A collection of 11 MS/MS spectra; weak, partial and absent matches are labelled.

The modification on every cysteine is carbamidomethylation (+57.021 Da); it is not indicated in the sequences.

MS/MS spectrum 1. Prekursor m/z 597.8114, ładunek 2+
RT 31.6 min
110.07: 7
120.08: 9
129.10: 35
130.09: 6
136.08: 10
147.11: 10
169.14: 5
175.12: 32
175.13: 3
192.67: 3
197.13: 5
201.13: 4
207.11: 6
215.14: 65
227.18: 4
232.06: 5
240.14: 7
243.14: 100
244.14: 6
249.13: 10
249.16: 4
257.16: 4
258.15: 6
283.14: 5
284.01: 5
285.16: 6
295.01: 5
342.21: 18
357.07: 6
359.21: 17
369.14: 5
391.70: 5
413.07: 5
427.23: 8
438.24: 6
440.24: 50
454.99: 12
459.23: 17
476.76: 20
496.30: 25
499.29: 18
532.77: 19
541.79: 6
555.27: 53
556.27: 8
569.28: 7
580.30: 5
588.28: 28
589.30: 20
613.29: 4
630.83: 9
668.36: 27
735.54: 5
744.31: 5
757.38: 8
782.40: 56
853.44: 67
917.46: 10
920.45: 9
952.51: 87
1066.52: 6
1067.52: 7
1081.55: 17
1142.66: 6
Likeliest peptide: IEVANLDGAHR
Certainty: firm, 99%
Fragment matches: H immonium (110.07); y1+ (175.12); a2+ (215.14); b2+ (243.14); int VAN (285.16); b3+ (342.21); y7++ (391.70); y8++ (427.23); y4+ (440.24); y9++ (476.76); y10-NH3++ (532.77); y5+ (555.27); precursor-NH3++ (589.30); y6+ (668.36); y7+ (782.40); y8+ (853.44); y9+ (952.51); y10+ (1081.55)

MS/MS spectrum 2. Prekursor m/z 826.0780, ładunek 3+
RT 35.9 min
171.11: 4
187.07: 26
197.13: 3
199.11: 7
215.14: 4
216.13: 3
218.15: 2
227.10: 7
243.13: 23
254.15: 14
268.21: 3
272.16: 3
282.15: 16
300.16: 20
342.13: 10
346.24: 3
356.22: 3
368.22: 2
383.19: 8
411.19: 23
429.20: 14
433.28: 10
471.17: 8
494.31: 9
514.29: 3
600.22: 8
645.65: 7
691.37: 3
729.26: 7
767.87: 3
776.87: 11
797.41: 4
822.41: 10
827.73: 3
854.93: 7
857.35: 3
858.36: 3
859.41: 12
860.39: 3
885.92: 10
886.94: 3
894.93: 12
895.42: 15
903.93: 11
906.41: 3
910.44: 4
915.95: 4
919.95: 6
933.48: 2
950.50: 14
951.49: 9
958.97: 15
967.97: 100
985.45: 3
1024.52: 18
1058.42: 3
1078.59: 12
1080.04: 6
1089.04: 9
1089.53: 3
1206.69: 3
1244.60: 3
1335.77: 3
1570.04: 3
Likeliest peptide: EGLELPEDEEEKKKMEESKAK
Certainty: firm, 99%
Fragment matches: int GL (171.11); b2+ (187.07); int PE-CO (199.11); int LE-CO (215.14); int SK (216.13); y2+ (218.15); int PE (227.10); int LE (243.13); a3+ (272.16); b3-H2O+ (282.15); b3+ (300.16); int PED (342.13); y3+ (346.24); int LEL (356.22); b4-H2O+ (411.19); b4+ (429.20); y4+ (433.28); int PEDE (471.17); int PEDEE (600.22); y6+ (691.37); int PEDEEE (729.26); y13++ (797.41); y7+ (822.41); y14++ (854.93); y15-H2O++ (910.44); y8-NH3+ (933.48); y8+ (950.50); y16-H2O++ (958.97); y16++ (967.97); y17++ (1024.52); y9+ (1078.59); y18-H2O++ (1080.04); y18++ (1089.04); y10+ (1206.69)

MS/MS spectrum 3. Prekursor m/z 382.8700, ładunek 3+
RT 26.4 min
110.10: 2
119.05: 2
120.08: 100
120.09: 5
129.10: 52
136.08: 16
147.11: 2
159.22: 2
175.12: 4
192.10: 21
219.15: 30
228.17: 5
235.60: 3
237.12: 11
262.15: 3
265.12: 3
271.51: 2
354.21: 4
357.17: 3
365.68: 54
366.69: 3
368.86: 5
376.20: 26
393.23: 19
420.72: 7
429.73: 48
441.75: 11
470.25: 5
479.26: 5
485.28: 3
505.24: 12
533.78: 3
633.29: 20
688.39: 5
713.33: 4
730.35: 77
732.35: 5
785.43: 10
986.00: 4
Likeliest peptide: (ac)-FVKPGAENSR
Certainty: firm, 99%
Fragment matches: F immonium (120.08); y1+ (175.12); int VK (228.17); y2+ (262.15); int KPGA (354.21); y7++ (365.68); y3+ (376.20); y8-H2O++ (420.72); y8++ (429.73); y9-H2O++ (470.25); y9++ (479.26); y4+ (505.24); y6+ (633.29); y7-NH3+ (713.33); y7+ (730.35)

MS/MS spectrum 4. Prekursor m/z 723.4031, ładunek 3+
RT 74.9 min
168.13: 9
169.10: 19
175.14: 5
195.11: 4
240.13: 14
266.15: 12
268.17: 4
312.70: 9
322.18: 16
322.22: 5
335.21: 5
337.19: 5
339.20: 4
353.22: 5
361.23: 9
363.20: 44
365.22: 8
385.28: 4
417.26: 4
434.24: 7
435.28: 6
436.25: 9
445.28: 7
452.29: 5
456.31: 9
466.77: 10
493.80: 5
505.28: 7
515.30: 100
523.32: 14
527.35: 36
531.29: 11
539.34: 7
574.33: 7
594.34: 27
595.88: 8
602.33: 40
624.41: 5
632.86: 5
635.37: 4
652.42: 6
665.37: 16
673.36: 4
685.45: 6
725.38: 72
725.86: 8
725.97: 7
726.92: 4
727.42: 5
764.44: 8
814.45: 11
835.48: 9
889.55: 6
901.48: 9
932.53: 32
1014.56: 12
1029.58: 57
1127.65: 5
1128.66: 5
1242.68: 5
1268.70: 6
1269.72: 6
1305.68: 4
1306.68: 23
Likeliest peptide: (carb)-AAPLAAPPPAPAAPPAVAPPAGPR
Certainty: good, 90%
Fragment matches: int AAP (240.13); int APP (266.15); int PAV (268.17); int AAPP (337.19); int PAVA (339.20); int APLA (353.22); int APPP (363.20); int PPAV (365.22); int PPAPA (434.24); int PPAVA (436.25); y10++ (466.77); int PPAPAA (505.28); y11++ (515.30); int PPPAPA (531.29); y6+ (594.34); y7+ (665.37); y8+ (764.44); y9+ (835.48); y10+ (932.53); y11+ (1029.58); y14+ (1268.70)

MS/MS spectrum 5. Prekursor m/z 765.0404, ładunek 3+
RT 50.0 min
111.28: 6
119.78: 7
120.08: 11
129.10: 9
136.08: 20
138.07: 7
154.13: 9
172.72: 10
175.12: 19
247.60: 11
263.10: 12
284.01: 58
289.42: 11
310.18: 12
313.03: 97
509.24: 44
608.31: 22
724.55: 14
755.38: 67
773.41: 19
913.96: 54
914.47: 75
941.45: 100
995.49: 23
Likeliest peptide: SSQYPLRNEYIGEFVNGYR via the M+1 peak
Certainty: good, 90%
Fragment matches: F immonium (120.08); Y immonium (136.08); y1+ (175.12); y4+ (509.24); y5+ (608.31); y6+ (755.38); y15++ (913.96); y15++ iso1 (914.47); y8+ (941.45); y16++ (995.49)

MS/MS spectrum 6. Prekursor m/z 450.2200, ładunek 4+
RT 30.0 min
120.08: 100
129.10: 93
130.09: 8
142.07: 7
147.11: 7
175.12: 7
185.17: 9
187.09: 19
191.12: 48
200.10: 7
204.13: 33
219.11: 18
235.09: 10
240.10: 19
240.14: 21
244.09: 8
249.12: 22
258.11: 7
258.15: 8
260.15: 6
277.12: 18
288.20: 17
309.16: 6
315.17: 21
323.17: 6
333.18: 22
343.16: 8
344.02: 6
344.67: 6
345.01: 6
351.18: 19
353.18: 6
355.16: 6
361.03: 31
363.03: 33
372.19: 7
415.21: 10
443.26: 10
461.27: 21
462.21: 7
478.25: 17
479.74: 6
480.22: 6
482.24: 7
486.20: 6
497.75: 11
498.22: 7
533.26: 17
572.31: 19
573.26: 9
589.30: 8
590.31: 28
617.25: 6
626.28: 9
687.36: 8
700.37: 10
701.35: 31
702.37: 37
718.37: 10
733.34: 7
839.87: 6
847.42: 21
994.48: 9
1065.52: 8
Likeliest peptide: MMKENVAFEQEKEGK
Certainty: firm, 99%
Fragment matches: F immonium (120.08); y1-H2O+ (129.10); y1-NH3+ (130.09); y1+ (147.11); b3-H2O++ (187.09); int AF-CO (191.12); y2+ (204.13); int AF (219.11); a2+ (235.09); int EQ-H2O (240.10); int KE-H2O (240.14); int EN (244.09); int FE-CO (249.12); int EQ (258.11); int KE (258.15); int MK (260.15); int FE (277.12); y3-H2O+ (315.17); y3+ (333.18); int ENV (343.16); y6-NH3++ (351.18); int KEN (372.19); y7-H2O++ (415.21); y4-H2O+ (443.26); y4+ (461.27); y8++ (497.75); y9++ (533.26); y5-H2O+ (572.31); y5+ (590.31); b5-NH3+ (617.25); y6-NH3+ (701.35); y6+ (718.37); b6+ (733.34); y7+ (847.42); y8+ (994.48); y9+ (1065.52)

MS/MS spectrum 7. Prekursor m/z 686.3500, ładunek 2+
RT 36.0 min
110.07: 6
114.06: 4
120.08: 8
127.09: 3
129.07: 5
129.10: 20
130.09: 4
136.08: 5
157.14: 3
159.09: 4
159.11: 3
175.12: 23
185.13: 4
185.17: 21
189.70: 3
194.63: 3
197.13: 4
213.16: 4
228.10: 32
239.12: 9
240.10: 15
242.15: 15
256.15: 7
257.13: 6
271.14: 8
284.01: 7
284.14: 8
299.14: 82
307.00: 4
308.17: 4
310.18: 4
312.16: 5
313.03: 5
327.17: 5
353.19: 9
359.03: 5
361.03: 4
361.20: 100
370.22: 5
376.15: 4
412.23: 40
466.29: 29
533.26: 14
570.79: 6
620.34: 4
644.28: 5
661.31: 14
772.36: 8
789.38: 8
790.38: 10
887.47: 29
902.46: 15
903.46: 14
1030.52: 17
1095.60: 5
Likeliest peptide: VLQ(deam)QLQQGDWR
Certainty: tentative, 60%
Lower-ranked matches: VLQQLQQGDWR via the M+1 peak [speculative, 30%]
A deamidated peptide is hard to tell from a heavier isotope of the unmodified one.
Fragment matches for the leading candidate: W immonium (159.09); y1+ (175.12); a2+ (185.17); b2+ (213.16); y2+ (361.20); int QLQ (370.22); y4+ (533.26); y5+ (661.31); y6+ (789.38); y7+ (902.46); y8+ (1030.52)

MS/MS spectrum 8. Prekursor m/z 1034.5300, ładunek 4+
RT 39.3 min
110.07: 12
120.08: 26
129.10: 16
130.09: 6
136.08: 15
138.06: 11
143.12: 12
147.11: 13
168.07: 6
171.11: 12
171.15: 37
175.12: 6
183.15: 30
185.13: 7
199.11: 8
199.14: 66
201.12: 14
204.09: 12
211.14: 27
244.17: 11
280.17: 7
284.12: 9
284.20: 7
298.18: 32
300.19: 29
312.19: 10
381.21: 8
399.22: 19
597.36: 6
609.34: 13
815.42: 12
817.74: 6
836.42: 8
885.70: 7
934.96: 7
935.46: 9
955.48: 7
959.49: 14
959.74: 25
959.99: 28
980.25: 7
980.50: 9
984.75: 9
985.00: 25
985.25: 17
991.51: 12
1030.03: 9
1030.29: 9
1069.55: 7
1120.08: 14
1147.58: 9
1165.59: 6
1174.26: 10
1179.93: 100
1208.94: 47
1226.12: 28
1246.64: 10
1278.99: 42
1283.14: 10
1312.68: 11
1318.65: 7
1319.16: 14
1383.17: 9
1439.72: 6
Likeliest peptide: VVTPLSPPTN(deam)LHLEANPDTGVLTVSWERSTTPDITGYR
Certainty: fair, 70%
Lower-ranked matches: VVTPLSPPTNLHLEANPDTGVLTVSWERSTTPDITGYR via the M+1 peak [speculative, 15%]
A deamidated peptide is hard to tell from a heavier isotope of the unmodified one.
Fragment matches for the leading candidate: H immonium (110.07); Y immonium (136.08); a2+ (171.15); y1+ (175.12); b2+ (199.14); int VTP-H2O (280.17); int VTP (298.18); b3+ (300.19); int TPL (312.19); int TPLS (399.22); b6+ (597.36); y5+ (609.34); y22+++ (817.74); y16++ (934.96); y16++ iso1 (935.46); y35++++ (959.74); y35++++ iso1 (959.99); y36++++ (985.00); y36++++ iso1 (985.25); y17++ (991.51); precursor-H2O++++ (1030.03); precursor-H2O++++ iso1 (1030.29); y19++ (1069.55); y20++ (1120.08); y22++ (1226.12); y23++ (1283.14); y24++ (1318.65); y24++ iso1 (1319.16); y25++ (1383.17); y26++ (1439.72)

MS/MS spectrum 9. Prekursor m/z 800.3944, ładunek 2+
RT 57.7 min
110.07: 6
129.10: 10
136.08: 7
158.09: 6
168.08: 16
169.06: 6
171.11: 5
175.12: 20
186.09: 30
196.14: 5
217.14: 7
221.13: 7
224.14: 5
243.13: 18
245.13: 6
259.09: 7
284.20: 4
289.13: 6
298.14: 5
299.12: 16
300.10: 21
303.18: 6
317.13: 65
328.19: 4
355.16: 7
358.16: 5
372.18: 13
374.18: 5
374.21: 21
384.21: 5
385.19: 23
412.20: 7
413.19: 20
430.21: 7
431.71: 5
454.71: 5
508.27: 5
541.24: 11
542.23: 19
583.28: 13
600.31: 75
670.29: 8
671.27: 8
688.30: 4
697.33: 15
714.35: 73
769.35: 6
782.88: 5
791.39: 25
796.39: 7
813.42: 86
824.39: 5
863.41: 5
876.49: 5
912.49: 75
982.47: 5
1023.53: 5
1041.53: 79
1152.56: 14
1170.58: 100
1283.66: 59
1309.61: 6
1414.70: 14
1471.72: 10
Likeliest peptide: QGMLEEVVNPEAQR
Certainty: firm, 99%
Fragment matches: a2+ (158.09); b2-H2O+ (168.08); b2-NH3+ (169.06); y1+ (175.12); b2+ (186.09); int ML-CO (217.14); int LE (243.13); int ML (245.13); int EE (259.09); a3+ (289.13); int PEA (298.14); b3-H2O+ (299.12); b3-NH3+ (300.10); y2+ (303.18); b3+ (317.13); int EVV (328.19); int EEV (358.16); int LEE (372.18); int MLE (374.18); y3+ (374.21); b4-H2O+ (412.20); b4-NH3+ (413.19); b4+ (430.21); b5-H2O+ (541.24); b5-NH3+ (542.23); y5-NH3+ (583.28); y5+ (600.31); b6-H2O+ (670.29); b6-NH3+ (671.27); b6+ (688.30); y6-NH3+ (697.33); y6+ (714.35); b7-H2O+ (769.35); precursor-H2O++ (791.39); y7-NH3+ (796.39); y7+ (813.42); y8+ (912.49); b9-H2O+ (982.47); y9-H2O+ (1023.53); y9+ (1041.53); y10-H2O+ (1152.56); y10+ (1170.58); y11+ (1283.66); y12+ (1414.70); y13+ (1471.72)

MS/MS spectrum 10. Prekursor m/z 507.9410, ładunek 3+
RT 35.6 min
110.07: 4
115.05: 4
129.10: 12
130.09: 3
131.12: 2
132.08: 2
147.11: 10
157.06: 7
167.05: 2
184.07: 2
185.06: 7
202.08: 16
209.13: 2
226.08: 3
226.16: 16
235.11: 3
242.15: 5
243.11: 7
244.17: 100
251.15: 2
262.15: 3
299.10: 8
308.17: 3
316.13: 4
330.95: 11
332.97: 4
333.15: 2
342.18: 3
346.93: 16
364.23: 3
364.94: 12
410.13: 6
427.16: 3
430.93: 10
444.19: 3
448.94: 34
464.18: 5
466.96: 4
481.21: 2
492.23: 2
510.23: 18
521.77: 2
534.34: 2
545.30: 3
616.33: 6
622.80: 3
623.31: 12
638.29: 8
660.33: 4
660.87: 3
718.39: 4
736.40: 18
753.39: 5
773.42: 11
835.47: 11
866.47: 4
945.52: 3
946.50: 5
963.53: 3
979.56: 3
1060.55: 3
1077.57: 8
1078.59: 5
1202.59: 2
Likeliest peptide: SNNQVLLHGISDPK
Certainty: firm, 99%
Fragment matches: H immonium (110.07); y1-H2O+ (129.10); y1-NH3+ (130.09); y1+ (147.11); b2-H2O+ (184.07); b2-NH3+ (185.06); b2+ (202.08); y2-H2O+ (226.16); y2+ (244.17); b3-NH3+ (299.10); int LHG (308.17); b3+ (316.13); int NQV (342.18); int LLH (364.23); b4-NH3+ (427.16); b4+ (444.19); y6+ (616.33); y12++ (660.87); y7+ (753.39); y8+ (866.47); y9+ (979.56)

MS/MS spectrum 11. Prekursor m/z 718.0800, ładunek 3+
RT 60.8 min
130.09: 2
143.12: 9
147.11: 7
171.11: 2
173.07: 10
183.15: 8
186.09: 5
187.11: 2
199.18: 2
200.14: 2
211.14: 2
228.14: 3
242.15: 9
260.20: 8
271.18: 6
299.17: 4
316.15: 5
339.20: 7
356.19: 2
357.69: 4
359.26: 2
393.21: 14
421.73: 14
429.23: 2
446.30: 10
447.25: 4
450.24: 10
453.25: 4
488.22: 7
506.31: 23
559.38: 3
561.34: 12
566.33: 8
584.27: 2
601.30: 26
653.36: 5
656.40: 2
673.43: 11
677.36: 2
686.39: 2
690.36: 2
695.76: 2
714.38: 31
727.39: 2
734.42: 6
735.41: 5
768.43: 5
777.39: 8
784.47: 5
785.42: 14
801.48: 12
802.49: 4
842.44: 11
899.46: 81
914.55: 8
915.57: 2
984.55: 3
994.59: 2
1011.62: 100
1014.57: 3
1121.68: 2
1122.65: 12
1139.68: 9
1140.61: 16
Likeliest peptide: (ac)-MISDLIAGGIQPLQNLSVLK
Certainty: good, 90%
Fragment matches: y1-NH3+ (130.09); y1+ (147.11); int AGG (186.09); int GGI (228.14); int IAG (242.15); y2+ (260.20); int GIQ (299.17); int ISD (316.15); int IQP (339.20); int LQN (356.19); y3+ (359.26); int ISDL (429.23); y4+ (446.30); int PLQN (453.25); y9++ (506.31); y5+ (559.38); y10-H2O++ (561.34); int PLQNL (566.33); b5-H2O+ (584.27); int PLQNLS (653.36); y6-NH3+ (656.40); y6+ (673.43); y7+ (801.48); y9-NH3+ (994.59); y9+ (1011.62); y10-H2O+ (1121.68); y10-NH3+ (1122.65); y10+ (1139.68)

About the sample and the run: The material is from Homo sapiens. The peptides result from digestion with trypsin. Ions fragmented via HCD.